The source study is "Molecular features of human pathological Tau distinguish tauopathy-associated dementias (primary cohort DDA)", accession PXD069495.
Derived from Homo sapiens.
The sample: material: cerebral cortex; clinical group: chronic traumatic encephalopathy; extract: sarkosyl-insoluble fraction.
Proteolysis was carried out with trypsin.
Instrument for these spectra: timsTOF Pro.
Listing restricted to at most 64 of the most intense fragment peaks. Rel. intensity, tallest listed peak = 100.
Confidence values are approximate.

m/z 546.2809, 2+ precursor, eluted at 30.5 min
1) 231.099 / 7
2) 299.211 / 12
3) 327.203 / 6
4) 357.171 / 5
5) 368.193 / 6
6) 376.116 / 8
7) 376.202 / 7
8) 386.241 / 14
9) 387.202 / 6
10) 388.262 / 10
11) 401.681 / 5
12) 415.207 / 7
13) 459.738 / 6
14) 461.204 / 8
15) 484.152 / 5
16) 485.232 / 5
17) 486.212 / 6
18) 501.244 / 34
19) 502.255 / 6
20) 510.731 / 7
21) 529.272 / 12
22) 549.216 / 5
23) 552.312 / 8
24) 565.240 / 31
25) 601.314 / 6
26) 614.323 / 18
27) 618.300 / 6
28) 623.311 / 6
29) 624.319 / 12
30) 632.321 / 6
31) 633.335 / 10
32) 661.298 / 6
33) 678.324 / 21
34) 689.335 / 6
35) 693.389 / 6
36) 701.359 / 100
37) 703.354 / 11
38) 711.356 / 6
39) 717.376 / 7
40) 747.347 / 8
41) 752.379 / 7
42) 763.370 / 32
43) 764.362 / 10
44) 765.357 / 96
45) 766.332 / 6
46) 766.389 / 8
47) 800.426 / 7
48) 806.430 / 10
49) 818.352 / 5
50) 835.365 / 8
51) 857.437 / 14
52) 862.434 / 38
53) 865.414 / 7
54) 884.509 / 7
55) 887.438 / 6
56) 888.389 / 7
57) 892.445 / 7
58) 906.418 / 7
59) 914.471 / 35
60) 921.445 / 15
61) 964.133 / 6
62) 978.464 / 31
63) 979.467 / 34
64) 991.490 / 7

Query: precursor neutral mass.
The expression (m/z − 1.00728) × 2 evaluates to 1090.547 Da.

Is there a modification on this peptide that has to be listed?
Yes. Modification(s): oxidation on M9.

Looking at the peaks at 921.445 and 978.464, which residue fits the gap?
With a residue mass of 57.021, glycine (G) matches the gap of 57.019.

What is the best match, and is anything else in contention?
LGGVSLNEM[+15.9949]R (0.99)

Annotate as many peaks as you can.
y4 565.240, y5 678.324, y6 765.357, y8 921.445, y9 978.464, b4 327.203, y3-64 387.202, y4-64 501.244, y5-64 614.323, y5-17 661.298, y6-64 701.359, y6-18 747.347, y7-64 800.426, y9-64 914.471, y9 isotope 979.467

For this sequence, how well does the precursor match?
The calculated value is m/z 546.2793, and the resulting error is +2.9 ppm.

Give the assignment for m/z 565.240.
m/z: 565.240 | Ion: y4 | Description: the last 4 residues (NEMR), charge 1+